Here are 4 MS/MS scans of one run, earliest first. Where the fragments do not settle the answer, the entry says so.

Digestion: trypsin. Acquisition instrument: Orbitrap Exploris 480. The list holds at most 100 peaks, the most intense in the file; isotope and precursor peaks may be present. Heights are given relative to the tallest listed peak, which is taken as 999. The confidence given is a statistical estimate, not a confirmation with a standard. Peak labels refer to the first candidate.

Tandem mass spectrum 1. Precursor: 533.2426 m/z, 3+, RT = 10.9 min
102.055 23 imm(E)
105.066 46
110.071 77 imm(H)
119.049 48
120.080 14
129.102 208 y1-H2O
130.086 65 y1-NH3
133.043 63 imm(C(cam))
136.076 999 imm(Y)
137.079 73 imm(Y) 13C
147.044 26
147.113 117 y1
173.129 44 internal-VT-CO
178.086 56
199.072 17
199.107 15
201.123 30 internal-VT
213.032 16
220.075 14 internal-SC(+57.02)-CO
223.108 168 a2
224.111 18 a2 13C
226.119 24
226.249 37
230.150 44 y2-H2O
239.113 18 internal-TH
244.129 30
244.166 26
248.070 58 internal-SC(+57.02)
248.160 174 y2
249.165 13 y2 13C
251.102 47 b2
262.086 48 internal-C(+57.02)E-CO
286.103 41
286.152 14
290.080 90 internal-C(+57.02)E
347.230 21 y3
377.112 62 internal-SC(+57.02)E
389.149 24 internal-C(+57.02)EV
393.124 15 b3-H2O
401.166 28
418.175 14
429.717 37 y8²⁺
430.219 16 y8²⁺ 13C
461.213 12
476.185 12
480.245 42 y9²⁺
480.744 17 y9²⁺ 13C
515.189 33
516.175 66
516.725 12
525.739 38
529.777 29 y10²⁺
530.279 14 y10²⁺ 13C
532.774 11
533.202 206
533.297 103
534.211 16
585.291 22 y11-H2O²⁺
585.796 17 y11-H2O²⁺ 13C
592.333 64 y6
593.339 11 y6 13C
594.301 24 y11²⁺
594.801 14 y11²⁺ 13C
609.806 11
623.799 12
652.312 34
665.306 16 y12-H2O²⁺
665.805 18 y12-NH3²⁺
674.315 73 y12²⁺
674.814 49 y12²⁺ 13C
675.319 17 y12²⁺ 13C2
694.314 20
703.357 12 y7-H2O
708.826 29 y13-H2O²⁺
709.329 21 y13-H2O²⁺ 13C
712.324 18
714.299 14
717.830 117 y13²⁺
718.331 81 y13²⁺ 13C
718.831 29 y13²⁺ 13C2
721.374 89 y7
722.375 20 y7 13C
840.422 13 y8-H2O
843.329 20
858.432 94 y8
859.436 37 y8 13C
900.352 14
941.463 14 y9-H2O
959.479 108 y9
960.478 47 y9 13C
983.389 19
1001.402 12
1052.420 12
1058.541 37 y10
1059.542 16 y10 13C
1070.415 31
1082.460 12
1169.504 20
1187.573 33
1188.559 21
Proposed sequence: YSC(+57.02)EVTHEGSTVTK
Reliability: firm
Other contenders: none
PTMs: carbamidomethylation on C3; Backbone bonds with an ion: 11 of 13

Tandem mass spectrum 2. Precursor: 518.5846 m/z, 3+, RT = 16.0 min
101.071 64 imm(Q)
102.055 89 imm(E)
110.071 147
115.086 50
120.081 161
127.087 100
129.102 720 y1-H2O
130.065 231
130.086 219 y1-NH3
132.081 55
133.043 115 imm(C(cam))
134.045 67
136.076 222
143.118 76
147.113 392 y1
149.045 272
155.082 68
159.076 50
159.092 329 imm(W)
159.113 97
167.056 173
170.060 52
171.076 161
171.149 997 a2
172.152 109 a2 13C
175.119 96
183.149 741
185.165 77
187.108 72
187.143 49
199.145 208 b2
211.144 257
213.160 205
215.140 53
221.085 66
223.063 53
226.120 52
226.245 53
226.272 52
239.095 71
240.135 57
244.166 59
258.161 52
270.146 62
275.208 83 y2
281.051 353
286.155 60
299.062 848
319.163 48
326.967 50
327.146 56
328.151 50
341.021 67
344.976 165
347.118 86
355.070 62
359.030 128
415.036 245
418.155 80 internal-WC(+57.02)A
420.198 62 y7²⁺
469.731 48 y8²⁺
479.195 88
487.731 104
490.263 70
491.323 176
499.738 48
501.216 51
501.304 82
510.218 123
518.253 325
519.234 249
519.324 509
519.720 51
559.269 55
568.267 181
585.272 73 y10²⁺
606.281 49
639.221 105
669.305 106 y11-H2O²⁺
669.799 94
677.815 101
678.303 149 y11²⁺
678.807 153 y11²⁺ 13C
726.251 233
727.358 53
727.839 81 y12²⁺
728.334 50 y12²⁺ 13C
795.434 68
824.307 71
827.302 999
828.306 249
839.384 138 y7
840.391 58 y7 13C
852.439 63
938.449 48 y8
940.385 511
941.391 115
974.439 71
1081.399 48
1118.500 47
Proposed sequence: VVWC(+57.02)AVGPEEQKK and an aluminium ion in place of three protons (+23.958 Da), position not fixed by the fragments
Reliability: good
Other contenders: none

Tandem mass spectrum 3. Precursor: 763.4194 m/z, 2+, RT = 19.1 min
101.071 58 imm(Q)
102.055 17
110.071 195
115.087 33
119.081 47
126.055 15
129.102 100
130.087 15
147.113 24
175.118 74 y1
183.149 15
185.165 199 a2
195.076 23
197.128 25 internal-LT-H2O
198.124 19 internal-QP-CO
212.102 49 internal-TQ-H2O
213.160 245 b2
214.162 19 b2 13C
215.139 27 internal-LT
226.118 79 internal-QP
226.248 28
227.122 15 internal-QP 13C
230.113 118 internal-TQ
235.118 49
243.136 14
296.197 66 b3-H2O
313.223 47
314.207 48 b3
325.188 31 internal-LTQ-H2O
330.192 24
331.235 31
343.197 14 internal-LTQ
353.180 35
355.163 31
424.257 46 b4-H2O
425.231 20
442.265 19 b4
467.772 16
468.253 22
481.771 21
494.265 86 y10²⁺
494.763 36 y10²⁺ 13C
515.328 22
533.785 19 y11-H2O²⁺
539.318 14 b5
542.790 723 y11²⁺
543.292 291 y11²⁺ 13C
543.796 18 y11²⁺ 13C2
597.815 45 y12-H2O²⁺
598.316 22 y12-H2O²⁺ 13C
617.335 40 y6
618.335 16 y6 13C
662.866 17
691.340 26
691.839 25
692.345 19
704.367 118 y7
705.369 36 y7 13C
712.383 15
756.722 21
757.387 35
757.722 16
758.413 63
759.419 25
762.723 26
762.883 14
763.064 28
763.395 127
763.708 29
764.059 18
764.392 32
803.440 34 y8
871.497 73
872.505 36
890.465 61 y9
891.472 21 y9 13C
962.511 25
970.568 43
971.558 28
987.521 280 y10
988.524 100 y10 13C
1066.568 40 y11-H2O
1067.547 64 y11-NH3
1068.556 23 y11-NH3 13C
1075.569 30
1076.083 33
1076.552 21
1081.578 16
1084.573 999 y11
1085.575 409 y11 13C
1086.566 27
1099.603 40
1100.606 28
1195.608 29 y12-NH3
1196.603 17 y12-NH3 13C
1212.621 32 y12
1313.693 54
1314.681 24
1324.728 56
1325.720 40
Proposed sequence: VLTQPPSVSGSLGQR
Reliability: firm
Other contenders: none
PTMs: none; Backbone bonds with an ion: 9 of 14

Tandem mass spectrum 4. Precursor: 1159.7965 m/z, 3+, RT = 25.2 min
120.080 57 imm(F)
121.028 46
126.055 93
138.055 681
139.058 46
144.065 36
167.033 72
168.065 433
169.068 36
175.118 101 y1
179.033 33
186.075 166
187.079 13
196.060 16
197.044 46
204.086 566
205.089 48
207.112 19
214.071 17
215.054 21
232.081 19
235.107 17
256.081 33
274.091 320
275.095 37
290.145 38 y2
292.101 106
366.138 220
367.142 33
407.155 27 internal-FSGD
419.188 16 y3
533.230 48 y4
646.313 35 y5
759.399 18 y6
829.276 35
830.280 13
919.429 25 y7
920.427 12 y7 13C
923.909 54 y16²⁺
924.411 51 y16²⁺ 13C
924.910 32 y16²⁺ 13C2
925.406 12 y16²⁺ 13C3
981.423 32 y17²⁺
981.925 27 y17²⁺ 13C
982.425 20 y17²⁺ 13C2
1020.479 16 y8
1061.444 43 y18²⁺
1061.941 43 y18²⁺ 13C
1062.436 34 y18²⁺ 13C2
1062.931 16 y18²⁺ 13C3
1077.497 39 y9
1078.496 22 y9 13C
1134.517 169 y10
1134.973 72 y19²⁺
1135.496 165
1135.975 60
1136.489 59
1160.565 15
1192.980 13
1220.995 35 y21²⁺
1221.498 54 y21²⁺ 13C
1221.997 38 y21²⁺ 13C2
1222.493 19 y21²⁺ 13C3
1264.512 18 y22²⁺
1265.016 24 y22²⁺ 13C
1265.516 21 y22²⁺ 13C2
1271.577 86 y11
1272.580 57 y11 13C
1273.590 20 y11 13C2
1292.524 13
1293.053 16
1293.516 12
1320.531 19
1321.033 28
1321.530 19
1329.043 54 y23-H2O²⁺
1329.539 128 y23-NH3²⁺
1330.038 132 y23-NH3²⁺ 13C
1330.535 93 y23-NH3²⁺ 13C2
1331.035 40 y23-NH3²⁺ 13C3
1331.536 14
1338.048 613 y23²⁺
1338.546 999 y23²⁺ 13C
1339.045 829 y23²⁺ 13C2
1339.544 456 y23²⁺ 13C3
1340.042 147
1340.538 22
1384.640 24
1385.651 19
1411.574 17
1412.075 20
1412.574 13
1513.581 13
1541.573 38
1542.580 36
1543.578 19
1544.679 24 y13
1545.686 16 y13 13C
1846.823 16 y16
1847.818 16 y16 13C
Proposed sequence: C(+57.02)SS(+79.97)GLFAFSGDFC(+57.02)DSSQC(+57.02)LHGGTC(+57.02)LLNEDR
Reliability: tentative
Other contenders: C(+57.02)S(+79.97)SGLFAFSGDFC(+57.02)DSSQC(+57.02)LHGGTC(+57.02)LLNEDR (tentative)